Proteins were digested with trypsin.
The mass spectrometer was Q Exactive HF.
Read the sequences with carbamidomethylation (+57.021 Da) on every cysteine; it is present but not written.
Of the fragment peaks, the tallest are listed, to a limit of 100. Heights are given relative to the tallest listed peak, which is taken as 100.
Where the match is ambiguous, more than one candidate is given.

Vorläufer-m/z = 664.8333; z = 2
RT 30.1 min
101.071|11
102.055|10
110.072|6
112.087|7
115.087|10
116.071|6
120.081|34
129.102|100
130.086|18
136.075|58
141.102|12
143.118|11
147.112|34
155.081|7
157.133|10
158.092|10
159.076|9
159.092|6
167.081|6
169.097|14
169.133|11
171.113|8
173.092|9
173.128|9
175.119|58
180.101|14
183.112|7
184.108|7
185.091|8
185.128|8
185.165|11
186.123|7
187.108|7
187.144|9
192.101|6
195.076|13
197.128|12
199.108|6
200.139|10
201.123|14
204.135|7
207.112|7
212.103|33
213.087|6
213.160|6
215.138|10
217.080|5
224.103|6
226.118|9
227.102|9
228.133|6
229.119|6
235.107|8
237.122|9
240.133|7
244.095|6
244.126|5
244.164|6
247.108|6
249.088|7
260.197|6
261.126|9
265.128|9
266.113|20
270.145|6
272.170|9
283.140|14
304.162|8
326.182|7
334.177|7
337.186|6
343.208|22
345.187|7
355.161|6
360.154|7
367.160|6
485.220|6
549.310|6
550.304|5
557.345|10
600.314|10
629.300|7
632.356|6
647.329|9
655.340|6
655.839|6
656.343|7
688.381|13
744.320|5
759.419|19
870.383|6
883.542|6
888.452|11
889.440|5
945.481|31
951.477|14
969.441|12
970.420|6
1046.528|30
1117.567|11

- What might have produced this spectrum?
  NPATGEAMTIPAR
Confidence: very strong

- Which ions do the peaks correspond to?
  immonium E (102.06), immonium R-NH3 (112.09), y1-NH3 (158.09), y1 (175.12), a2 (184.11), b2-NH3 (195.08), b2 (212.10), b3-H2O (265.13), b3-NH3 (266.11), int PAT (270.15), b3 (283.14), y3-NH3 (326.18), y3 (343.21), b4-NH3 (367.16), y5 (557.35), y6 (688.38), y7 (759.42), y8 (888.45), y9 (945.48), b10-NH3 (969.44), y10 (1046.53), y11 (1117.57)

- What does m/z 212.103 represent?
  Ion: b2. m/z: 212.103. Corresponds to the first 2 residues (NP), charge 1+.

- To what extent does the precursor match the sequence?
  The m/z should be 664.8350 in theory, so the error is -2.5 ppm.